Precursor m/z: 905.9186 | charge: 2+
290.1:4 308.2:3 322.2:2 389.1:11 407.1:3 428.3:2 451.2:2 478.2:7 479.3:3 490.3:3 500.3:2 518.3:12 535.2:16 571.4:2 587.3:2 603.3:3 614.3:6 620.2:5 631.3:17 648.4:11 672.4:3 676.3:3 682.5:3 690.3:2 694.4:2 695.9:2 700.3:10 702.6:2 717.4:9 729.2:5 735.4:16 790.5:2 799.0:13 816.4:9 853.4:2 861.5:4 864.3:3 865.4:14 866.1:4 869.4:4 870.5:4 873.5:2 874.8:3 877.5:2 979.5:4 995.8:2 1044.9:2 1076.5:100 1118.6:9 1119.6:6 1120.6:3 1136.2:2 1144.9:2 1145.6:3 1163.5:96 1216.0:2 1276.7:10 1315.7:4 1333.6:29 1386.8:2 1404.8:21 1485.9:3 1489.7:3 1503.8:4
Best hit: (cam)-YSVAGLSPYSDYEFR
ID confidence: likely
Labelled peaks:
mz,ion
1076.5,y8
1163.5,y9
1333.6,y11
1404.8,y12
631.3,b6-NH3
735.4,b7
535.2,b5
518.3,b5-NH3
389.1,b3-H2O
648.4,b6
1276.7,y10
816.4,y6
717.4,b7-H2O
478.2,b4
614.3,y4
620.2,a6
729.2,y5
290.1,b2-H2O
1503.8,y13
979.5,y7
1315.7,y11-H2O
490.3,y7^2
1145.6,y9-H2O
407.1,b3
308.2,b2
479.3,b4 13C
1489.7,b13
451.2,y3
322.2,y2

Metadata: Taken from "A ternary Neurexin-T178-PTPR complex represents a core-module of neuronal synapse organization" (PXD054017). Species listed for the study: Mus musculus and Rattus norvegicus. Sample details: material: brain membrane fraction; treatment: affinity purification with anti-NRX1-3; method: Orbitrap Elite, CID top10. The proteins had been digested by trypsin. Low-resolution MS/MS; allow 0.5 m/z on fragment masses.